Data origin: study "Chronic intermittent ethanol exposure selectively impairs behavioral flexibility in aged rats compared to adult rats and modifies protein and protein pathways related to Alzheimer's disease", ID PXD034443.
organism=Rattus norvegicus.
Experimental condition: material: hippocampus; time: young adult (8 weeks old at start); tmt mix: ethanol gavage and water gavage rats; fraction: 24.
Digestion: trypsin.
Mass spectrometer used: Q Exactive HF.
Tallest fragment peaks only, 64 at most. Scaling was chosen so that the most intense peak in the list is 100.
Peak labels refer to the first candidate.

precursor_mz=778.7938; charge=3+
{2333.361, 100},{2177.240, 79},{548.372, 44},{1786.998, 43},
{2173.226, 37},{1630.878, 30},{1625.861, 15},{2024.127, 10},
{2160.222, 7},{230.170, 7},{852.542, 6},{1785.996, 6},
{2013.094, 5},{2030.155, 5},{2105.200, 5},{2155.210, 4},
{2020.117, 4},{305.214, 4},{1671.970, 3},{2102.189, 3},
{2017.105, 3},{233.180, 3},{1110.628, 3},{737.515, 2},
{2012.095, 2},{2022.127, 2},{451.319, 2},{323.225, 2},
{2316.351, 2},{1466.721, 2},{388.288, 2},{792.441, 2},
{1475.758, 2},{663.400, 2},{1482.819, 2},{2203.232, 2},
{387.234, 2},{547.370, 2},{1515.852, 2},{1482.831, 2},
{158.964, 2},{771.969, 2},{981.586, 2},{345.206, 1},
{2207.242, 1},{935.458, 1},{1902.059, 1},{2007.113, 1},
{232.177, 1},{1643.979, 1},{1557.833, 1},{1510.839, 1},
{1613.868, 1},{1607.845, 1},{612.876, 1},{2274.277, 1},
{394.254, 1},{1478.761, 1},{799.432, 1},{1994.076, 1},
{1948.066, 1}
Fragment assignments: 548.372 [y2] | 1786.998 [b7] | 852.542 [b2] | 305.214 [tag ion] | 1671.970 [b6] | 1110.628 [b4] | 737.515 [b1] | 451.319 [y1] | 792.441 [y4] | 663.400 [y3] | 1482.831 [y7] | 771.969 [b5++] | 981.586 [b3] | 1643.979 [a6] | 612.876 [y5++] | 799.432 [y8++]
Best hit: (tmtpro)-K(tmtpro)DEEK(tmtpro)EDPK(tmtpro)
Match confidence: confident, 99%
Elemental formula: C78[13C]28H176N16[15N]8O32; Theoretical neutral mass: 2333.3585 Da; Matched intensity: 24%; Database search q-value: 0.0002; Measured neutral mass: 2333.360 Da; Residues whose order the peaks leave open: none